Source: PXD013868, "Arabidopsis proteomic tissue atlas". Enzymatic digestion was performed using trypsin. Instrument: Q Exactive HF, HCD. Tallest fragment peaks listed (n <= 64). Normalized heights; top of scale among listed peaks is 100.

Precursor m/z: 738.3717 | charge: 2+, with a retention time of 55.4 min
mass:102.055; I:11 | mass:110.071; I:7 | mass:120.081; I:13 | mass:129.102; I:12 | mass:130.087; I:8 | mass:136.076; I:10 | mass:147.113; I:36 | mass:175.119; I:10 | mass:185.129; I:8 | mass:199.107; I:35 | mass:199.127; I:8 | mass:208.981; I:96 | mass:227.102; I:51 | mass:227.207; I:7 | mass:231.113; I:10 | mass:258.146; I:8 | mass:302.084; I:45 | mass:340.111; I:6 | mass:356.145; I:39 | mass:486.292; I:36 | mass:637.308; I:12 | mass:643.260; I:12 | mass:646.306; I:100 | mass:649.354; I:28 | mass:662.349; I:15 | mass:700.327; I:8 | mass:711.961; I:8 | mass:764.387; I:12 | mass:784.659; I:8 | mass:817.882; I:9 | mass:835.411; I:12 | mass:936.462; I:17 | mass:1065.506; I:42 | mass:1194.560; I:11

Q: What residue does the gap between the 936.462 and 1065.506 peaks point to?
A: The distance between the peaks is 129.044, which fits the residue mass of glutamate (E), 129.043.

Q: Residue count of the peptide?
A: Residue count: 13.

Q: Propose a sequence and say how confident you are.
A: LAPEETADYPIEK
Assignment confidence: fairly confident

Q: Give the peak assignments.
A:
147.113,y1
486.292,y4
649.354,y5
764.387,y6
835.411,y7
936.462,y8
1065.506,y9
1194.560,y10
646.306,y11²⁺
185.129,b2
129.102,y1-H2O
130.087,y1-NH3
258.146,y2-H2O
637.308,y11-H2O²⁺
199.107,int PE-CO
227.102,int PE
356.145,int PEE
643.260,int PEETAD
102.055,Imm-E
136.076,Imm-Y

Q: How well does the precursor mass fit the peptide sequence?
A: m/z calculated: 738.3668. Resulting error: +6.6 ppm.

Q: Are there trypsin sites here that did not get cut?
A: The peptide contains none.

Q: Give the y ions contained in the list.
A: y1, y4, y5, y6, y7, y8, y9, y10 and y11.